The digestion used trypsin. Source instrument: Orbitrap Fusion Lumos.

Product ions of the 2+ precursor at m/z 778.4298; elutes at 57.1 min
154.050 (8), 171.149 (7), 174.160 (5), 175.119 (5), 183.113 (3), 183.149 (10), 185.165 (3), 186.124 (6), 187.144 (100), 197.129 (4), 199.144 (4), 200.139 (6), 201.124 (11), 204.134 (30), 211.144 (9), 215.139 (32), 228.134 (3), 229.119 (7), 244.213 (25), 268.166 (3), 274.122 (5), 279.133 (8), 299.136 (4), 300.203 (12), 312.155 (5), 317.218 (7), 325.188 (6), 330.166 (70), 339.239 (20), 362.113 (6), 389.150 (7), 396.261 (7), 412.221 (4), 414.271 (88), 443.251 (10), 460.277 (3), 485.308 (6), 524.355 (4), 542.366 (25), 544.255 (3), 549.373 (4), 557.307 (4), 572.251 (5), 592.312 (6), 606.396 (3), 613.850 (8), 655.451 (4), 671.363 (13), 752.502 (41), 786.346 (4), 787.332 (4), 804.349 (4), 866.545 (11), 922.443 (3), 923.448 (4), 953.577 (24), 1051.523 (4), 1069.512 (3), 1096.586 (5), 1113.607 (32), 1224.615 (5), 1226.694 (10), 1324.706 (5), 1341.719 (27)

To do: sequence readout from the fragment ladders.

The neutral mass of the precursor (m/z 778.4298, 2+) is 1554.845 Da.

y series, read from the C-terminus, beginning at water plus a proton (19.018):
y2 204.134: +185.116 = maybe G + K; order not shown
y3 317.218: +113.084 = L/I
y4 414.271: +97.053 = P
y5 542.366: +128.095 = K
y6 655.451: +113.085 = L/I
y7 752.502: +97.051 = P
y8 866.545: +114.043 = N
y9 953.577: +87.032 = S
y10 1113.607: +160.030 = C(+57.02)
y11 1226.694: +113.087 = L/I
y12 1341.719: +115.025 = D
What is left from the last y ion to MH+: 214.13 = maybe L/I + T; order not shown

Stepping through the b ions from the N-terminus, beginning from a proton (1.007):
b2 215.139: +214.132 = maybe L/I + T; order not shown
b3 330.166: +115.027 = D
b4 443.251: +113.085 = L/I
b? 804.349: +361.098 = a gap (residues unknown)

The steps fix [214.132]DLC(cam)SNPLKPL[185.116], where a mass stands for residues that they leave open. Read L as L or I.

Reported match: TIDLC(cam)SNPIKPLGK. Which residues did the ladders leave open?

214.132 = TI (calculated 214.132)
185.116 = GK (calculated 185.116)
Its calculated mass is 1554.844 Da, and the precursor gives 1554.845.

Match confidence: 99%
Explained peaks: 183.149 is PI-CO internal, 186.124 is y2-H2O, 187.144 is a2, 197.129 is b2-H2O, 201.124 is ID-CO internal, 204.134 is y2, 211.144 is PI internal, 215.139 is b2, 229.119 is ID internal, 268.166 is PLG internal, 274.122 is LC(cam) internal, 299.136 is SNP internal, 312.155 is b3-H2O, 317.218 is y3, 325.188 is NPI internal, 330.166 is b3, 339.239 is PIK internal, 362.113 is C(cam)SN internal, 389.150 is DLC(cam) internal, 396.261 is y4-H2O, 412.221 is SNPI internal, 414.271 is y4, 443.251 is b4, 542.366 is y5, 549.373 is PIKPL internal, 557.307 is y10 2+, 606.396 is PIKPLG internal, 613.850 is y11 2+, 655.451 is y6, 671.363 is y12 2+, 752.502 is y7, 786.346 is b7-H2O, 787.332 is b7-NH3, 804.349 is b7, 866.545 is y8, 953.577 is y9, 1096.586 is y10-NH3, 1113.607 is y10, 1226.694 is y11, 1341.719 is y12